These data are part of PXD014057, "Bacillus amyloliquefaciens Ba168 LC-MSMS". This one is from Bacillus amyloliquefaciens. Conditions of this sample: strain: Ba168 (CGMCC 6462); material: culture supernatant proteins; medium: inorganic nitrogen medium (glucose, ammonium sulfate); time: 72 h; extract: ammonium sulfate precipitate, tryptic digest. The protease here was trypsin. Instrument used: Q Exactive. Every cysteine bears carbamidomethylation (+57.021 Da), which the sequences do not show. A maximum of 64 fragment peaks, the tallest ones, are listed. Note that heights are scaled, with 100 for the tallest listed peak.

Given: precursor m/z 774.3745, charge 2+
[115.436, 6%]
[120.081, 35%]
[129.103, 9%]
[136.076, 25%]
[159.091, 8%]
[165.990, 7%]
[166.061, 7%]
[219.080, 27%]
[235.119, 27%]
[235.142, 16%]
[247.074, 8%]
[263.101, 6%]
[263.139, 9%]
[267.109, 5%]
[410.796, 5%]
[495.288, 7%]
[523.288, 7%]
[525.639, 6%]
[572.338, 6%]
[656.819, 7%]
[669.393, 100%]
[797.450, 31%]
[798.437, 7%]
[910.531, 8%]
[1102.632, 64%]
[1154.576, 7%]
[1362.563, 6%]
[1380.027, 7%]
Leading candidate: DMFDELGAPPSQIK (confidence 0.90)
Molecular formula: C68H106N16O23S
Precursor mass error: +0.5 ppm
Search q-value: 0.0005
Measured neutral mass: 1546.734 Da
Residues the ladder does not order: D1-M2, F3-E5, G7-A8, P10-K14
Peak labels:
y6 669.393
Imm-F 120.081
y8 797.450
a2 219.080
y1-H2O 129.103
y9 910.531
b2 247.074
int(PPSQI) 523.288
y5 572.338
int(FD) 263.101